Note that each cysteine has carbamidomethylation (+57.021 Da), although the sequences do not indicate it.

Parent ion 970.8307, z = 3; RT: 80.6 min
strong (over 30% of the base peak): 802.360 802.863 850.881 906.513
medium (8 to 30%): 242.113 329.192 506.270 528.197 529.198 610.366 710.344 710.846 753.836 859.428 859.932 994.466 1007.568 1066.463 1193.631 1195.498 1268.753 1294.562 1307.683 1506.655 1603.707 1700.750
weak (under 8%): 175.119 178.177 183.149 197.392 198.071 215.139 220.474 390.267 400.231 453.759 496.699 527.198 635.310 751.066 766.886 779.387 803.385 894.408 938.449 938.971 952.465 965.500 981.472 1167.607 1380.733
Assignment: LEQEVSRPIDHDLANWTPAQPLAPGR, probability 0.90
PTMs: none
Elemental formula: C128H200N38O40
Monoisotopic mass: 2909.4784 Da
Backbone bonds with an ion: 11 of 25
Neutral mass: 2909.470 Da
Order not fixed by the main ion series: L1-D10, H11-D12, P18-Q20, P21-L22, P24-G25
Fragment matches: y1 = 175.119, y3 = 329.192, y4 = 400.231, y6 = 610.366, y9 = 906.513, y9 2+ = 453.759, y10 = 1007.568, y11 = 1193.631, y12 = 1307.683, b10 = 1167.607, b12 2+ = 710.344, b13 2+ = 766.886, b15 2+ = 859.428, b16 2+ = 952.465, b17-NH3 2+ = 994.466, a2 = 215.139, b12 2+ isotope = 710.846, b15 2+ isotope = 859.932

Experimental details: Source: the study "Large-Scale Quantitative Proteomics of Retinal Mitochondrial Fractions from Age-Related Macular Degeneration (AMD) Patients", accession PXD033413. Origin (species): Homo sapiens. Sample conditions: material: retinal pigment epithelium, organelle-enriched fraction; clinical group: early AMD (Minnesota Grading System stage 2). enzyme=trypsin. Data acquired on Orbitrap Fusion Lumos.